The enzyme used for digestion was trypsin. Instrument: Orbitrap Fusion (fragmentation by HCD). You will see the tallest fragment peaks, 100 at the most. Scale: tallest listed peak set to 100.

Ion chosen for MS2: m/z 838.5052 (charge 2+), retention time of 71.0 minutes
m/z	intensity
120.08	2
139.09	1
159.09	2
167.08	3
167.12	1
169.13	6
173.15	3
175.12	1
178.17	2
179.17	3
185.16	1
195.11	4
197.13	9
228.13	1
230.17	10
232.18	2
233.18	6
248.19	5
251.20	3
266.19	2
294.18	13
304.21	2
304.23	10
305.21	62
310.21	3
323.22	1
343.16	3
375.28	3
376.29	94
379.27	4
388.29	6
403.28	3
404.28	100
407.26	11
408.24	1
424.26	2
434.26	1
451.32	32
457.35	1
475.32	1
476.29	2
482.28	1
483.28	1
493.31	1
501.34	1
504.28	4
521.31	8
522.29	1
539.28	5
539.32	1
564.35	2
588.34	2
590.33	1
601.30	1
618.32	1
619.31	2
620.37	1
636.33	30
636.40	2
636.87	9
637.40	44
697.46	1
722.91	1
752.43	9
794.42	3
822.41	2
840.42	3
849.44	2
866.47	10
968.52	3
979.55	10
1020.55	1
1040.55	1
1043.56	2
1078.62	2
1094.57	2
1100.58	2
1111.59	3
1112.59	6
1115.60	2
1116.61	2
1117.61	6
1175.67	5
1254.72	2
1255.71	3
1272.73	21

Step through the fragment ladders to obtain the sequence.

The neutral mass calculated from the precursor m/z 838.5052 and charge 2+ is 1674.996 Da.

y ladder (C-terminus first), start = water + proton (19.018):
y1 451.32: +432.30 = K(+304.21)
y2 637.40: +186.08 = W
y3 752.43: +115.03 = D
y4 866.47: +114.04 = N
y5 979.55: +113.08 = L/I
y6 1078.62: +99.07 = V
y7 1175.67: +97.05 = P
y8 1272.73: +97.06 = P
Subtracting the last y ion from MH+: 403.27 = V with the terminal +304.21

b series, N-terminal end first, starting from the mass of a proton (1.007):
b1 404.28: +403.27 = V with the terminal +304.21
b2 501.34: +97.06 = P
b4 697.46: +196.12 = a gap consistent with P + V

The peptide (tmtpro)-VPPVLNDWK(tmtpro) is the match, with a theoretical mass of 1674.995 Da. The steps do not tell L from I, so the letters chosen there are not shown by the ladders.

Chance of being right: 99%
Assigned peaks:
Imm-W	159.09
internal PP-CO	167.12
internal PV-CO	169.13
internal PP	195.11
internal PV	197.13
internal LN	228.13
internal PPV	294.18
intact tag	305.21
internal PVL	310.21
internal LND	343.16
a1	376.29
b1	404.28
internal PPVL	407.26
internal PVLN	424.26
y1	451.32
b2	501.34
internal PPVLN	521.31
internal PVLND	539.28
y7 2+	588.34
y2-NH3	620.37
internal PPVLND	636.33
y8 2+	636.87
y2	637.40
b4	697.46
y3	752.43
y4-NH3	849.44
y4	866.47
y5	979.55
y6	1078.62
y7	1175.67
y8-H2O	1254.72
y8-NH3	1255.71
y8	1272.73